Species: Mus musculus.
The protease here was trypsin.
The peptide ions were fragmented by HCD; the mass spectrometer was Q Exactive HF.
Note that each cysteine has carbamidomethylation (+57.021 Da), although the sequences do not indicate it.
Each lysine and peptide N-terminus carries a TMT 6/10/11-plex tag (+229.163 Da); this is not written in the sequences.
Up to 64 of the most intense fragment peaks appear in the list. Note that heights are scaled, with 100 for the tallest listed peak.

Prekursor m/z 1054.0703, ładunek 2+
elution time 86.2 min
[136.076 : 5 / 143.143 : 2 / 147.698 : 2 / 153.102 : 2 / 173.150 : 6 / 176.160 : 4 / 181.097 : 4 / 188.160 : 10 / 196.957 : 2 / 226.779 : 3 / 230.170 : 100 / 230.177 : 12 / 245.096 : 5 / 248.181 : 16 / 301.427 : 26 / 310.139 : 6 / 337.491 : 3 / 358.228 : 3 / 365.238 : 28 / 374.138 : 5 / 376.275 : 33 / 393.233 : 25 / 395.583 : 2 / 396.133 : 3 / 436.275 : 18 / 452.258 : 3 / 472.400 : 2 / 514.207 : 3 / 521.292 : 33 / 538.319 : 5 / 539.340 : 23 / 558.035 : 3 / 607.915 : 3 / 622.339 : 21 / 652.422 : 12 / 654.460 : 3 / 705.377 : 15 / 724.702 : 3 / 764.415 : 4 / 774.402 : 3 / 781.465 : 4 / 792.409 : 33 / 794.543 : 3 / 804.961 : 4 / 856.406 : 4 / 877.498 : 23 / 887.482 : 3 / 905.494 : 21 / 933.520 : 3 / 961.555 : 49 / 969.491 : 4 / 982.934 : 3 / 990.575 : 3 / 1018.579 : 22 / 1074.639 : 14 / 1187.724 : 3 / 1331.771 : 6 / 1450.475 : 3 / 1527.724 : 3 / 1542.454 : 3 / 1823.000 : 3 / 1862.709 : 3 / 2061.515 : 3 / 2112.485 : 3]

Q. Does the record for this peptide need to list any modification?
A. The answer is yes: oxidation on M4 and oxidation on M9.

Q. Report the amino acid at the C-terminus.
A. That is lysine (K).

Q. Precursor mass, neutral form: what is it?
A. 2106.126 Da [(m/z − 1.00728) × 2].

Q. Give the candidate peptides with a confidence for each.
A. YQTM[Oxidation]SILPM[Oxidation]ELYK - high, 99%

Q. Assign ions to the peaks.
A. 376.275 is y1, 539.340 is y2, 652.422 is y3, 781.465 is y4, 393.233 is b1, 521.292 is b2, 622.339 is b3, 856.406 is b5, 969.491 is b6, 961.555 is y6-64, 1074.639 is y7-64, 1187.724 is y8-64, 705.377 is b4-64, 792.409 is b5-64, 905.494 is b6-64, 1018.579 is b7-64, 365.238 is a1, 374.138 is internal PM[Oxidation]E, 136.076 is immonium Y, 230.170 is tag ion

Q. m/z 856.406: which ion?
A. m/z 856.406 corresponds to b5, i.e. the first 5 residues (YQTMS), charge 1+.

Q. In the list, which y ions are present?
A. y1, y2, y3 and y4.

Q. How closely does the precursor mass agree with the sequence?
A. Compared with the calculated m/z (1054.0646), the error amounts to +5.4 ppm.

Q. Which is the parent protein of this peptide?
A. Ras/Rap GTPase-activating protein SynGAP (Syngap1, F6SEU4), residues 406 to 418.